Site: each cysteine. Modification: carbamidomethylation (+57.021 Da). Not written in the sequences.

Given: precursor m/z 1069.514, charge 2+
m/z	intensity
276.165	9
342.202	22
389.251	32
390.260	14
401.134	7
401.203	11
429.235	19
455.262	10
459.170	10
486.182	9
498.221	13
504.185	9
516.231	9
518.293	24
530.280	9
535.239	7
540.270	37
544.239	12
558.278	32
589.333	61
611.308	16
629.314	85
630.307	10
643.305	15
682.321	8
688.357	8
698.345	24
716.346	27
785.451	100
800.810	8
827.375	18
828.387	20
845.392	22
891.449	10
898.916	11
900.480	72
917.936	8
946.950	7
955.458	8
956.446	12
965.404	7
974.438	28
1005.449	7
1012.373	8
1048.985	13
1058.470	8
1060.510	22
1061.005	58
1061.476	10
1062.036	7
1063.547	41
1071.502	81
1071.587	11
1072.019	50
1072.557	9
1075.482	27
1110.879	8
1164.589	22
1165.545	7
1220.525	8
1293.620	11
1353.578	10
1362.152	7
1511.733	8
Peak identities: y2+ +TR at 276.165, y3+ +L at 389.251, y4+ +E at 518.293, y5+ +A at 589.333, y7+ +PV at 785.451, y8+ +D at 900.480, y9+ +Y at 1063.547, y10+ +T at 1164.589, y11+ +E at 1293.620, y16++ at 898.916, y17++ +L at 955.458, b3+ +DIL at 342.202, b4+ +S at 429.235, b5+ +E at 558.278, b6+ +A at 629.314, b7+ +S at 716.346, b8+ +E at 845.392, b9+ +E at 974.438, b10+ +T at 1075.482, b12+ +YD at 1353.578, y17-NH3++ at 946.950, b5-H2O+ at 540.270, b6-H2O+ at 611.308, b7-H2O+ at 698.345, b8-H2O+ at 827.375, b11-H2O+ at 1220.525, a5+ at 530.280, a7+ at 688.357, parent-H2O++ at 1060.510, parent-NH3++ at 1061.005, internal LSEA at 401.203
First choice: DILSEASEETYDPVAELTR - 99%
Theoretical neutral mass: 2137.0063 Da; Backbone bonds with an ion: 15 of 18; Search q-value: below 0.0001; Measured neutral mass: 2137.013 Da

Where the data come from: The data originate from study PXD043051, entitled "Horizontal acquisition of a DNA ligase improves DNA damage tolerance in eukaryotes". Derived from Adineta vaga. The sample: material: whole animal soluble protein extract. The enzyme used for digestion was trypsin. Mass spectrometer: timsTOF Pro.